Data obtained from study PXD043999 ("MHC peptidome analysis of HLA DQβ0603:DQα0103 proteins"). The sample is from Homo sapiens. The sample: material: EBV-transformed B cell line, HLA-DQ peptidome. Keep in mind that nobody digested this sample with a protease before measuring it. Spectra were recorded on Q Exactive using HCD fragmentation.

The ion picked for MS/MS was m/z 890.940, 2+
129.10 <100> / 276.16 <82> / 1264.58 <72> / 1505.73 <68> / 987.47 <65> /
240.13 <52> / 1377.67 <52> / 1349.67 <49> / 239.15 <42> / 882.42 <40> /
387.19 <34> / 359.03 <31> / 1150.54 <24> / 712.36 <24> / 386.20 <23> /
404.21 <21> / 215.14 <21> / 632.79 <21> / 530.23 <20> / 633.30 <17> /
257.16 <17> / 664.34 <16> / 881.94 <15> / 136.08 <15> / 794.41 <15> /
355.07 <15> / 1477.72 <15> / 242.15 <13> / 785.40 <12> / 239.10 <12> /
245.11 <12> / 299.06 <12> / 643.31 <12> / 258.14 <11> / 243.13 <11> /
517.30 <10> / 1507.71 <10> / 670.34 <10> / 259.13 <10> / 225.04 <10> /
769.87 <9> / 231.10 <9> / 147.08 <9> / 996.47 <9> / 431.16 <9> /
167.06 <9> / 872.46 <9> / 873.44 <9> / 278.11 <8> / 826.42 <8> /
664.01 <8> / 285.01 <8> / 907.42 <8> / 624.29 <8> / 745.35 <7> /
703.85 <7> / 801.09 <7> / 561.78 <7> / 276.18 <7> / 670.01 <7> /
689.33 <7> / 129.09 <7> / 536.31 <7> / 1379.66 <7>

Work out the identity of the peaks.
y(2) 276.16, y(3) 404.21, y(4) 517.30, y(6) 794.41, y(8) 996.47, y(12)++ 712.36, y(13)++ 769.87, b(2) 243.13, b(9) 987.47, b(10) 1150.54, b(11) 1264.58, b(11)++ 632.79, b(12) 1377.67, b(12)++ 689.33, b(13) 1505.73, y(2)-H2O 258.14, y(2)-NH3 259.13, y(3)-H2O 386.20, y(3)-NH3 387.19, y(11)-NH3 1349.67, y(12)-NH3++ 703.85, b(11)-NH3++ 624.29, a(2) 215.14, prec-H2O++ 881.94, prec-NH3++ 882.42, int IQ 242.15, int QK 257.16, int YN 278.11, immonium Y 136.08

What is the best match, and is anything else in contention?
LEDGRTLSDYNIQKE, probability 99%

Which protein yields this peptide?
Ubiquitin-ribosomal protein eL40 fusion protein (UBA52, P62987), residues 50 to 64 (shared; other genes: 3).

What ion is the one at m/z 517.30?
Peak m/z 517.30 -> y(4): the last 4 residues (IQKE), charge 1+.

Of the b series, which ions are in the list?
b2, b9, b10, b11, b12 and b13.

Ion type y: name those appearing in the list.
y2, y3, y4, y6, y8, y12 and y13.